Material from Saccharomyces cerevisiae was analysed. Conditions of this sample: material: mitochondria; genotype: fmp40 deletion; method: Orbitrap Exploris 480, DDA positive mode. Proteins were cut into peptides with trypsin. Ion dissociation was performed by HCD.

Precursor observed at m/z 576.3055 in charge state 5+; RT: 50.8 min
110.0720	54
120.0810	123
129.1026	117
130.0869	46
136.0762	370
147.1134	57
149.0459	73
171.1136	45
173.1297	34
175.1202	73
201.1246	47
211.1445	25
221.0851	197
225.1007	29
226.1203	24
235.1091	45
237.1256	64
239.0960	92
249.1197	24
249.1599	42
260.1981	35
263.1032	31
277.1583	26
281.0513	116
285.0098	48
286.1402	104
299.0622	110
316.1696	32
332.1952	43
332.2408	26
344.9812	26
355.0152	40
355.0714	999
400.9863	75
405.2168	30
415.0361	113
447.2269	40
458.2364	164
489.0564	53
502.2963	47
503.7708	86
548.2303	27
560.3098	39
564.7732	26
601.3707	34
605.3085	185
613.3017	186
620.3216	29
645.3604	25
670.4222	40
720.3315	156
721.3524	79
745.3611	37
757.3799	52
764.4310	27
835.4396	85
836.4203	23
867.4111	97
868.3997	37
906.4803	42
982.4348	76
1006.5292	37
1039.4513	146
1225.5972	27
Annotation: {"y1 +R": 175.1202, "y5": 620.3216, "y6 +H": 757.3799, "y9 2+ +SHF": 564.7732, "y10 +P": 1225.5972, "y10 2+": 613.3017, "y12 2+ +TY": 745.3611, "b2 +SH": 225.1007, "b8 2+": 447.2269, "b9 +I": 1006.5292, "b9 2+": 503.7708, "b10 2+ +I": 560.3098, "b12 2+ +LG": 645.3604, "imm H": 110.0720, "imm F": 120.0810, "imm Y": 136.0762}
Proposed peptides:
#1 SHSKPQIDIILGVTYPSHFHSINMR (fairly confident, 90%)
Mods: none | Chemical formula: C129H201N37O36S | Calculated mass: 2876.4756 Da | Intensity explained: 23% | Backbone bonds with an ion: 11 of 24 | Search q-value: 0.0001 | Source protein: Phosphatidate cytidylyltransferase, mitochondrial (TAM41, P53230) | Residues: 143-167 | Residues whose order the peaks leave open: S1-H2, S3-D8, L11-G12, T14-Y15, S17-F19, S21-M24